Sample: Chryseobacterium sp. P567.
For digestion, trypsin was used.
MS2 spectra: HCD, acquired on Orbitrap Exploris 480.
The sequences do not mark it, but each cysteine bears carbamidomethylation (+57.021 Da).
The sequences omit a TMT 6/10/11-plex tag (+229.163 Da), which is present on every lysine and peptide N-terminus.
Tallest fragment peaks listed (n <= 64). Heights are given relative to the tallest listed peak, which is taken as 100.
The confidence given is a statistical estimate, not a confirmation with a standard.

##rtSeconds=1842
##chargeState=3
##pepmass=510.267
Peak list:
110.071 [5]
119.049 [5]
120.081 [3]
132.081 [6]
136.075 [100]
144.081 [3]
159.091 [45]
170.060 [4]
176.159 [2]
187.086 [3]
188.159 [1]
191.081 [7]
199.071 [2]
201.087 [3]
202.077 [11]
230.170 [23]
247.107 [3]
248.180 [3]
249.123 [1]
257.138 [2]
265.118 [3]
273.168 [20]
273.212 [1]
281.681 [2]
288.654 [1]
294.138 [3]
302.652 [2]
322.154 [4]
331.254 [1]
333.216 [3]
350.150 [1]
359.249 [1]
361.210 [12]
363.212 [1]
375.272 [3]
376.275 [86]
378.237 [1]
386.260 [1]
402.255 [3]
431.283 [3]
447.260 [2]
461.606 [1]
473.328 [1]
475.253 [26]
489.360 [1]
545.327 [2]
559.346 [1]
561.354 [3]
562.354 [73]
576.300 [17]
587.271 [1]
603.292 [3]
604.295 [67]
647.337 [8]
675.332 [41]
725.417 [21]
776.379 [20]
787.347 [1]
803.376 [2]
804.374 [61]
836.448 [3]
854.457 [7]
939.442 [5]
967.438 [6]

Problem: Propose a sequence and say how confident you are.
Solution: MNEAEYWK
Reliability: 99%
Other candidates: none

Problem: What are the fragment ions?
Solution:
136.075 → Imm-Y
159.091 → Imm-W
201.087 → internal EA
230.170 → intact tag
273.168 → y2-NH3²⁺
281.681 → y2²⁺
322.154 → internal YW-CO
333.216 → a1
350.150 → internal YW
359.249 → y1-NH3
361.210 → b1
363.212 → y3²⁺
376.275 → y1
447.260 → a2
475.253 → b2
545.327 → y2-NH3
562.354 → y2
576.300 → a3
587.271 → b3-NH3
604.295 → b3
647.337 → a4
675.332 → b4
725.417 → y3
776.379 → a5
787.347 → b5-NH3
804.374 → b5
836.448 → y4-H2O
854.457 → y4
939.442 → a6
967.438 → b6